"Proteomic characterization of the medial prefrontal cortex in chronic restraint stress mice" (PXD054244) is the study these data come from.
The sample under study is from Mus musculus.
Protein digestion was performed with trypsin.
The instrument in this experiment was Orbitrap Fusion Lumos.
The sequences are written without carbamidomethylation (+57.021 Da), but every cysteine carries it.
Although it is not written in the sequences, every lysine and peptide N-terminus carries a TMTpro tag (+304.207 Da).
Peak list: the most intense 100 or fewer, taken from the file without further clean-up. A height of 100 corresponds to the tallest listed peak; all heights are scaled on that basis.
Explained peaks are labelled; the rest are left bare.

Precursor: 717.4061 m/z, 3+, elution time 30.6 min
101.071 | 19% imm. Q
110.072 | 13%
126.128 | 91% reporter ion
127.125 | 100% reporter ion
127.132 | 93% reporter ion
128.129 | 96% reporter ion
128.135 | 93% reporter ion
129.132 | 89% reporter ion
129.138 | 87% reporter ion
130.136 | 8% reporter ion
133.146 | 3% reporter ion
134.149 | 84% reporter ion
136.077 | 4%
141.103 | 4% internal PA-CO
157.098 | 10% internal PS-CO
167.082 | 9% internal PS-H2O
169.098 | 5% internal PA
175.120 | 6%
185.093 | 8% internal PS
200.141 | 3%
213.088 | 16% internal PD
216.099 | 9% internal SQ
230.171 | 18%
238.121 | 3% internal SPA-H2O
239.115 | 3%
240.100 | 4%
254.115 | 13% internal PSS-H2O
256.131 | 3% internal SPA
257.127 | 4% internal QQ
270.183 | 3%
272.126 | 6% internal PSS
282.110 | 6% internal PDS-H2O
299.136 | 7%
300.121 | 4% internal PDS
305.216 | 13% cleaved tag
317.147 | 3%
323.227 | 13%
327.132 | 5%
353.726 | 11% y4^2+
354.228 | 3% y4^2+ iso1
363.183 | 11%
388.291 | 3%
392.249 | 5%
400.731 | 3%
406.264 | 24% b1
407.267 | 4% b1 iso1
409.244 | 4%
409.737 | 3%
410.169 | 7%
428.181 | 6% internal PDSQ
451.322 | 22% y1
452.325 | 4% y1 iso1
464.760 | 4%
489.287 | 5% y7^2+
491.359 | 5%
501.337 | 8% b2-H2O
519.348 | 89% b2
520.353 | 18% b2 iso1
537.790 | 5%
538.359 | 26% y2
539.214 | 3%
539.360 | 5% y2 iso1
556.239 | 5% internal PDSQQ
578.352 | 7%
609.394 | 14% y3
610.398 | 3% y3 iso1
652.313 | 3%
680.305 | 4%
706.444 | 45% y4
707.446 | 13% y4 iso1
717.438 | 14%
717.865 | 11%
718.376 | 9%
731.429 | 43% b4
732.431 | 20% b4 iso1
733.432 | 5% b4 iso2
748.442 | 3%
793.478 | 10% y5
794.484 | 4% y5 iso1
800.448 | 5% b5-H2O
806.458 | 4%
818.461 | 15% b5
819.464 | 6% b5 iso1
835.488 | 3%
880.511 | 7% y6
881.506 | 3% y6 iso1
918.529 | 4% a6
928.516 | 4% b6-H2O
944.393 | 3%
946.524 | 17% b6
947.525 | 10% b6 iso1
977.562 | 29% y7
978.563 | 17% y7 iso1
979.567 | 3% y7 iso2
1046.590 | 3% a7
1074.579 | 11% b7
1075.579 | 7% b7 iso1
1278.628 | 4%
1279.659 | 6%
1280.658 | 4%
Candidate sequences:
1. TLPDSQQVPSSPASK: 99%
Elemental formula: C81[13C]14H158N20[15N]4O31; Theoretical neutral mass: 2149.1876 Da; Matched intensity: 87%; Backbone bonds with an ion: 13 of 14; Protein match: Regulator of G-protein signaling 12 (Rgs12, Q8CGE9); Species: Mus musculus; Precursor neutral mass: 2149.196 Da